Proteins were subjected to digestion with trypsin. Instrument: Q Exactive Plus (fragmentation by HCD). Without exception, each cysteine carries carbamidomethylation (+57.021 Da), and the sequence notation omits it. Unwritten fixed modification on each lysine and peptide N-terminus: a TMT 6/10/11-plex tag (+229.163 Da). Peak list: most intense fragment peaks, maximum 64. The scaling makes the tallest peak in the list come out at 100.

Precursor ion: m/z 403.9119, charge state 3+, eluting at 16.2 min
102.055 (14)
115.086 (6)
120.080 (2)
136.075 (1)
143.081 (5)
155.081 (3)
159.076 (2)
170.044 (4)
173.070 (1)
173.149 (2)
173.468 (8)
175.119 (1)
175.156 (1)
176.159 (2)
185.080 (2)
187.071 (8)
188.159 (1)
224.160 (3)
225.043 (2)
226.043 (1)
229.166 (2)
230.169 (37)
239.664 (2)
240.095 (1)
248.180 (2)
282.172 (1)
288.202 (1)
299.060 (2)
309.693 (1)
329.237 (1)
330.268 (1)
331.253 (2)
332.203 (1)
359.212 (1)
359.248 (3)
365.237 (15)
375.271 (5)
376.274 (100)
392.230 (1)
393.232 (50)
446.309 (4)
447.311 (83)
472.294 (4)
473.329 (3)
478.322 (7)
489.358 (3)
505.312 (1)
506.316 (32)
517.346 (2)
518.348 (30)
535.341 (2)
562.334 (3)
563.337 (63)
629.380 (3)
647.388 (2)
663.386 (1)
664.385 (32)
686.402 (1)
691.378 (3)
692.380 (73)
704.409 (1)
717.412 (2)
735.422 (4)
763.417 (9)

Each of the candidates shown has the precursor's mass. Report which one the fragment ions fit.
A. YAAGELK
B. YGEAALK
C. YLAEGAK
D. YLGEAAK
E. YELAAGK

Answer: D
Counting the matched b and y ions gives 3 for A, 3 for B, 7 for C, 11 for D and 2 for E.

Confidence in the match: near certain, 99%
Annotated peaks: 376.274: y1, 447.311: y2, 224.160: y2^2+, 518.348: y3, 647.388: y4, 704.409: y5, 393.232: b1, 506.316: b2, 563.337: b3, 692.380: b4, 763.417: b5, 359.248: y1-NH3, 629.380: y4-H2O, 686.402: y5-H2O, 365.237: a1, 478.322: a2, 535.341: a3, 664.385: a4, 735.422: a5, 115.086: AA-CO internal, 143.081: AA internal, 159.076: GE-CO internal, 187.071: GE internal, 102.055: Imm-E, 136.075: Imm-Y, 230.169: whole tag